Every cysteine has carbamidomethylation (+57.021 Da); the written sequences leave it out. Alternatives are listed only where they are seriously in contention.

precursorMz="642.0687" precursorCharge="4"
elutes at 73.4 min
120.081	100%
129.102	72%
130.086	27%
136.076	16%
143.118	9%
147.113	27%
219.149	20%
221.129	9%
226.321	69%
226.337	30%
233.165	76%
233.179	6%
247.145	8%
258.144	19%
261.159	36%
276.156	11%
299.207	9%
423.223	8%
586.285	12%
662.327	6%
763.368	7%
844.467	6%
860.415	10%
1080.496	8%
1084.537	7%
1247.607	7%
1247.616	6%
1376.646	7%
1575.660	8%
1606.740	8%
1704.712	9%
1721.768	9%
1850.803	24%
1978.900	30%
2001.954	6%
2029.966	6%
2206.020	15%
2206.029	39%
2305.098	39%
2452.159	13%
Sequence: IFVGGIKEDTEEYNLRDYFEK
Match confidence: near certain, 99%
Modifications: none | Molecular formula: C117H173N27O38 | Share of listed intensity explained: 75% | Cleavages seen: 14 of 20 | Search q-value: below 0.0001 | Neutral mass: 2564.246 Da | Residues whose order the peaks leave open: G4-I6, T10-E11, N14-D17
Identified fragments:
120.081	100% = imm. F
129.102	72% = y1-H2O
130.086	27% = y1-NH3
136.076	16% = imm. Y
143.118	9% = ?
147.113	27% = y1
219.149	20% = int. FV-CO
221.129	9% = ?
226.321	69% = ?
226.337	30% = ?
233.165	76% = a2
233.179	6% = ?
247.145	8% = int. FV
258.144	19% = y2-H2O
261.159	36% = b2
276.156	11% = y2
299.207	9% = int. GIK
423.223	8% = y3
586.285	12% = y4
662.327	6% = ?
763.368	7% = ?
844.467	6% = ?
860.415	10% = ?
1080.496	8% = ?
1084.537	7% = y8
1247.607	7% = y9
1247.616	6% = ?
1376.646	7% = y10
1575.660	8% = ?
1606.740	8% = y12
1704.712	9% = ?
1721.768	9% = y13
1850.803	24% = y14
1978.900	30% = y15
2001.954	6% = ?
2029.966	6% = ?
2206.020	15% = ?
2206.029	39% = y18
2305.098	39% = y19
2452.159	13% = y20

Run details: Sample origin: Rattus norvegicus. The proteins underwent trypsin digestion. Instrument | Orbitrap Exploris 480.